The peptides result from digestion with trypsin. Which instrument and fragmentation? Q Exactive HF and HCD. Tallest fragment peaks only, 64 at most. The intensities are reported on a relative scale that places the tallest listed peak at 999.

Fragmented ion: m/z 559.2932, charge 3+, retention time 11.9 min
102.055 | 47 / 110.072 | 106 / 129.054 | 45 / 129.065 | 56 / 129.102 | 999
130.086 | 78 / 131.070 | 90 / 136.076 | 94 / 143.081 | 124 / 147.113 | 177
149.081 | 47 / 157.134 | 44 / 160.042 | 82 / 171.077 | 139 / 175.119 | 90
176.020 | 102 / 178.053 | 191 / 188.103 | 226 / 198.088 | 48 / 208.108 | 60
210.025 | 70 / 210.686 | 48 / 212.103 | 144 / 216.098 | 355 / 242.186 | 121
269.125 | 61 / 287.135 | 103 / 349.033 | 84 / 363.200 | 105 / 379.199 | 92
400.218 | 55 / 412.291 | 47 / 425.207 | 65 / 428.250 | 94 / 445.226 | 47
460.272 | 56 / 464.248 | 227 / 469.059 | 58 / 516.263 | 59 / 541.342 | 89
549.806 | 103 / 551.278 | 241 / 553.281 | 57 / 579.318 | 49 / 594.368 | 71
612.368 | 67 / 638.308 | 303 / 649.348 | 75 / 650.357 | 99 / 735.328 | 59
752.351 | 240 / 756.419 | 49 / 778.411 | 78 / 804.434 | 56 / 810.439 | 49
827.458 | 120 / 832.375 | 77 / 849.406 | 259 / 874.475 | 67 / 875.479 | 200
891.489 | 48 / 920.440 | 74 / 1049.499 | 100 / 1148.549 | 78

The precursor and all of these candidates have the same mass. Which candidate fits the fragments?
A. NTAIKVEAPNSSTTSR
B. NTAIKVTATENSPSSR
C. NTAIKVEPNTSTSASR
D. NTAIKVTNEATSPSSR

Answer: A (NTAIKVEAPNSSTTSR).

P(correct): 99%
Fragment assignments: 102.055 (immonium E), 175.119 (y_1), 188.103 (a_2), 198.088 (b_2-H2O), 212.103 (PN internal), 216.098 (b_2), 242.186 (IK internal), 269.125 (b_3-H2O), 287.135 (b_3), 363.200 (y_3), 400.218 (b_4), 412.291 (AIKV internal), 425.207 (y_8++), 428.250 (KVEA internal), 464.248 (y_4), 551.278 (y_5), 553.281 (p-H2O+++), 638.308 (y_6), 735.328 (y_7-NH3), 752.351 (y_7), 756.419 (b_7), 810.439 (b_8-NH3), 827.458 (b_8), 832.375 (y_8-NH3), 849.406 (y_8), 920.440 (y_9), 1049.499 (y_10), 1148.549 (y_11)